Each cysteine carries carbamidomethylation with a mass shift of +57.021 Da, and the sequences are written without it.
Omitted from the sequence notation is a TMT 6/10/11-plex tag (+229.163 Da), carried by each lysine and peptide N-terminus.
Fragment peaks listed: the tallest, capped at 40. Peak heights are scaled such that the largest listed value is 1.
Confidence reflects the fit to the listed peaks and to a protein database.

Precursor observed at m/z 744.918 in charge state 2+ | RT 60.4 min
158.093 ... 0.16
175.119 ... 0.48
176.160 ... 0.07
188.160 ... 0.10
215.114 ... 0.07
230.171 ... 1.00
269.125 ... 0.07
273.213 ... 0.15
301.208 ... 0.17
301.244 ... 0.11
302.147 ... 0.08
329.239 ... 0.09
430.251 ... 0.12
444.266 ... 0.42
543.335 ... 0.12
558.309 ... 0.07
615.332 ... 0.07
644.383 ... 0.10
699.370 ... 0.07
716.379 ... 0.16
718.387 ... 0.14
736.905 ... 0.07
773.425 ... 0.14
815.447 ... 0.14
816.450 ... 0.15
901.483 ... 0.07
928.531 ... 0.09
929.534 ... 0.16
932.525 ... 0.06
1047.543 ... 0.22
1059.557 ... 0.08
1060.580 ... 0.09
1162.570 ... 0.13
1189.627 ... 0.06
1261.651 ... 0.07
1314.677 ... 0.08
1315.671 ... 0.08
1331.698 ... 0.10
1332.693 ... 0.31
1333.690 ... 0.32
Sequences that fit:
#1 AEQGTVLIGSER (0.99)
PTMs: only the fixed ones
Molecular formula: C60[13C]4H110N17[15N]O22
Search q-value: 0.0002
Taxon: Mus musculus
Marked peaks: 175.119 y1 | 301.208 b1 | 430.251 b2 | 558.309 b3 | 615.332 b4 | 716.379 b5 | 815.447 b6 | 928.531 b7 | 158.093 y1-17 | 273.213 a1 | 230.171 cleaved tag
Probable second peptide in the scan: VDVTEQTGLSGR (2+), giving 444.266 b2 | 543.335 b3 | 644.383 b4 | 718.387 y7 | 773.425 b5 | 901.483 b6 | 1047.543 y10 | 1059.557 b8 | 1162.570 y11

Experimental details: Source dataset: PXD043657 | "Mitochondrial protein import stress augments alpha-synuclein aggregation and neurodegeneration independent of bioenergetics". Organism of origin: Mus musculus. Experimental condition: material: spinal cord, Triton X-100 insoluble fraction; extract: 0.5% Triton X-100 insoluble fraction. Proteins were proteolysed with trypsin. Measurements were performed with Orbitrap Fusion Lumos as the instrument.